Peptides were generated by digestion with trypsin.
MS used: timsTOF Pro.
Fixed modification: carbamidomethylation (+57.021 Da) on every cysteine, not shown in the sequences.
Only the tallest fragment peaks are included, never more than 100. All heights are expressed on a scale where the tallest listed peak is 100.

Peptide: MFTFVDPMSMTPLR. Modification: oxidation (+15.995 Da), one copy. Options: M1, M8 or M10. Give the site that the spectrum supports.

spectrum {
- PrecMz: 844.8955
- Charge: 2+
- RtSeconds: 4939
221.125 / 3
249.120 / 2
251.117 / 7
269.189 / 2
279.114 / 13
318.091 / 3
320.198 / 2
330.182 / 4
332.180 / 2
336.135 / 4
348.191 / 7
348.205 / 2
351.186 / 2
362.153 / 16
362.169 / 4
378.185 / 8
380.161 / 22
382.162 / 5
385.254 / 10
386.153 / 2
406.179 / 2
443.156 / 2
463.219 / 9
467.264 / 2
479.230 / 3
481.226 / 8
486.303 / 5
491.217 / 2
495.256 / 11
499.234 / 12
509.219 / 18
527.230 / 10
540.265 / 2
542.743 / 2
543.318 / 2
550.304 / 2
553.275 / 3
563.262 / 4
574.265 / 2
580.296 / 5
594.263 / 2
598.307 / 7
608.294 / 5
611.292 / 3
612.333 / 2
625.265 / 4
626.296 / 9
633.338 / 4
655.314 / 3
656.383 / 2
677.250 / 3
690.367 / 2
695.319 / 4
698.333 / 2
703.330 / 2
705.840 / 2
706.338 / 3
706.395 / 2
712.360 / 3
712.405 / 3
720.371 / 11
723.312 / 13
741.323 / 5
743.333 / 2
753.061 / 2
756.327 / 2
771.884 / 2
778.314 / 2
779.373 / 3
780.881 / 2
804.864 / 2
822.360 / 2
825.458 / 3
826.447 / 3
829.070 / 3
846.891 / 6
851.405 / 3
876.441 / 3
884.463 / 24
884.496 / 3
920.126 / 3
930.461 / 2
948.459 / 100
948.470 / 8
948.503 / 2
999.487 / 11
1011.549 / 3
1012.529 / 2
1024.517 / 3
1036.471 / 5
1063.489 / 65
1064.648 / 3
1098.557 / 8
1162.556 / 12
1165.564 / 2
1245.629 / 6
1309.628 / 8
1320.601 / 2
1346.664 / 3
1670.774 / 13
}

M10 is the modified position, so the peptide reads MFTFVDPMSM[Oxidation]TPLR. y5 at 633.338 and y6 at 720.371 can be explained by M10 but not by M8. Looking at b2 at 279.114, b3 at 380.161 and y9 at 1063.489, the match is with M10, not with M1.

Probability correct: 99%
Fragment ions: 1063.489 = y9, 884.463 = y8-CH4SO, 380.161 = b3, 509.219 = b4-H2O, 362.153 = b3-H2O, 279.114 = b2, 723.312 = b6-H2O, 1162.556 = y10, 499.234 = a4, 495.256 = int(FTFV), 720.371 = y6, 999.487 = y9-CH4SO, 527.230 = b4, 385.254 = y3, 626.296 = b5, 463.219 = int(TFVD), 948.470 = y8, 1098.557 = y10-CH4SO, 1309.628 = y11, 598.307 = a5, 348.191 = int(TFV), 251.117 = a2, 1245.629 = y11-CH4SO, 741.323 = b6, 608.294 = b5-H2O, 486.303 = y4, 330.182 = int(TFV-H2O), 362.169 = int(FVD), 633.338 = y5, 779.373 = y13(2+), 706.338 = y12(2+) isotope, 851.405 = y7, 655.314 = y11(2+), 1346.664 = y12-CH4SO, 705.840 = y12(2+), 930.461 = y8-H2O